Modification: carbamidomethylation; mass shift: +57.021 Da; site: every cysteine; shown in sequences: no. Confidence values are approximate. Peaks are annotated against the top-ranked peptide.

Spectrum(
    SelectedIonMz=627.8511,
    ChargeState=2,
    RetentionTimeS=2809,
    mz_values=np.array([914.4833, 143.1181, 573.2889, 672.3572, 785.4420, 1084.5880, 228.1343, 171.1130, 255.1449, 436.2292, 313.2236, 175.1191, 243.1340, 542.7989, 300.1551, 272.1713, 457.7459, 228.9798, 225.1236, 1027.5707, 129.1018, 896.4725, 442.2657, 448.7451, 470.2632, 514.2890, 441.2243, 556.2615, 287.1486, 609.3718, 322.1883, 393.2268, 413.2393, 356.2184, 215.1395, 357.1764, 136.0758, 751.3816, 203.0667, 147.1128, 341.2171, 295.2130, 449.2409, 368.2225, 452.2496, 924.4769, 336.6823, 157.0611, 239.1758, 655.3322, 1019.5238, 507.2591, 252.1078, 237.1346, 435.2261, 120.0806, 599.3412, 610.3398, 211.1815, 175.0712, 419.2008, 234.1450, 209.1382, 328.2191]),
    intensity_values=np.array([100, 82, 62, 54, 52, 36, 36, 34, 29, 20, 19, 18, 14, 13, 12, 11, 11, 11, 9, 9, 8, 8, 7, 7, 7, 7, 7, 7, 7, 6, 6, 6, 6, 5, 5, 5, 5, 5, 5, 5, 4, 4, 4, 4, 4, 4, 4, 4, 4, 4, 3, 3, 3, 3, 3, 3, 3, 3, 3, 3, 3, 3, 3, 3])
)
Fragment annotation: 175.1191 (y1+ +R), 322.1883 (y2+ +F), 436.2292 (y3+ +N), 573.2889 (y4+ +H), 672.3572 (y5+ +V), 336.6823 (y5++), 785.4420 (y6+ +L), 393.2268 (y6++), 914.4833 (y7+ +E), 457.7459 (y7++), 1027.5707 (y8+ +I), 514.2890 (y8++), 1084.5880 (y9+ +G), 542.7989 (y9++), 599.3412 (y10++ +L), 171.1130 (b2+ +GL), 228.1343 (b3+ +G), 341.2171 (b4+ +I), 470.2632 (b5+ +E), 419.2008 (y3-NH3+), 556.2615 (y4-NH3+), 655.3322 (y5-NH3+), 896.4725 (y7-H2O+), 448.7451 (y7-H2O++), 452.2496 (b5-H2O+), 143.1181 (a2+), 313.2236 (a4+), 442.2657 (a5+), 209.1382 (internal-VH-CO), 215.1395 (internal-IE-CO), 225.1236 (internal-IE-H2O), 237.1346 (internal-VH), 243.1340 (internal-IE), 252.1078 (internal-HN), 300.1551 (internal-GIE), 356.2184 (internal-IEL), 413.2393 (internal-LGIE), 120.0806 (immonium F)
Leading candidate: GLGIELVHNFR (99%)
Theoretical neutral mass: 1253.6881 Da; Backbone bonds with an ion: 10 of 10; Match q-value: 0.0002; Precursor neutral mass: 1253.688 Da

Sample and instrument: Recorded for this sample: organism: Metallosphaera javensis; material: whole cells; treatment: none (host monoculture). Proteolysis was carried out with trypsin. Instrument: Orbitrap Exploris 480, HCD.